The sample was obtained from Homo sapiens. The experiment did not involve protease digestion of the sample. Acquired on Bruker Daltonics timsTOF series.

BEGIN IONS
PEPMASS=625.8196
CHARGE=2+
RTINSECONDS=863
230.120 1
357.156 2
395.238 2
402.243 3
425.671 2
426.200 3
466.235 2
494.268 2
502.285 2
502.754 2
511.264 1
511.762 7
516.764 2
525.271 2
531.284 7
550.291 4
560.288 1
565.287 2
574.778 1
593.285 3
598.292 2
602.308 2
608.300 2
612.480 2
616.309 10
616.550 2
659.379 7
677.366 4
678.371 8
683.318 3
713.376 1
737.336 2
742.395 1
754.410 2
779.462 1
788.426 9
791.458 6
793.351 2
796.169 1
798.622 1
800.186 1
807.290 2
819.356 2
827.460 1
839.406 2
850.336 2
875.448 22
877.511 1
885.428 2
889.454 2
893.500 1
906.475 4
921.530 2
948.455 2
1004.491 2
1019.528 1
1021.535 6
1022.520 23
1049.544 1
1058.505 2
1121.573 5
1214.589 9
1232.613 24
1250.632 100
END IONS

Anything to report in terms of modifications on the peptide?
The answer is no.

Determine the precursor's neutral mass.
In daltons, 1249.625, from (m/z − 1.00728) × 2.

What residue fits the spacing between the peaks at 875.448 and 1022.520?
The residue matching the gap of 147.072 is phenylalanine (F), residue mass 147.068.

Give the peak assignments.
- 402.243: y3
- 531.284: y4
- 659.379: y5
- 788.426: y6
- 875.448: y7
- 1022.520: y8
- 511.762: y8 2+
- 502.754: y8-H2O 2+
- 1058.505: b9-H2O
- 1250.632: p

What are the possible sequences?
EVFSEKELNR [very high, 99%]

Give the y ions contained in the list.
y3, y4, y5, y6, y7 and y8.